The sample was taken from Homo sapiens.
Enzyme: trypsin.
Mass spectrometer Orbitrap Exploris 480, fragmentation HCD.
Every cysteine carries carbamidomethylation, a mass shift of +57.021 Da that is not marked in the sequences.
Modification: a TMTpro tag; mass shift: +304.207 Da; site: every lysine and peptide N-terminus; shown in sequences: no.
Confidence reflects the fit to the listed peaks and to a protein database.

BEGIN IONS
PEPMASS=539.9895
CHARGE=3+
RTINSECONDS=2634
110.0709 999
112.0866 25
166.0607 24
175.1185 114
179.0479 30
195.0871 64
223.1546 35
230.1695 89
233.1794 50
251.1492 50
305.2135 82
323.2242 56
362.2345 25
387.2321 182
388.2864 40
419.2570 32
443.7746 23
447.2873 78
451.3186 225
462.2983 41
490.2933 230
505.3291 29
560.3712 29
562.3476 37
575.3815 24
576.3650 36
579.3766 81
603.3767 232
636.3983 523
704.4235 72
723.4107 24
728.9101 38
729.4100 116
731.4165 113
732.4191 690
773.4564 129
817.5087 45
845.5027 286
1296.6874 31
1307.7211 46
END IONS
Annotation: 451.3186: y1 | 579.3766: y2 | 636.3983: y3 | 773.4564: y4 | 387.2321: y4²⁺ | 443.7746: y5²⁺ | 362.2345: b1 | 419.2570: b2 | 490.2933: b3 | 603.3767: b4 | 732.4191: b5 | 845.5027: b6 | 562.3476: y2-NH3 | 462.2983: a3 | 575.3815: a4 | 704.4235: a5 | 817.5087: a6 | 195.0871: int. HG | 223.1546: int. LH-CO | 251.1492: int. LH | 110.0709: imm(H) | 305.2135: whole tag
Assignment: GGALELHGQK
Estimated confidence: 99%
Runners-up: none
PTMs: only the fixed ones; Calculated monoisotopic mass: 1616.9495 Da; Precursor error: -1.8 ppm; Explained intensity: 81%; Cleavages seen: 9 of 9; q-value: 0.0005; From protein: Cell migration-inducing and hyaluronan-binding protein (CEMIP, Q8WUJ3); Taxon: Homo sapiens; Neutral mass: 1616.947 Da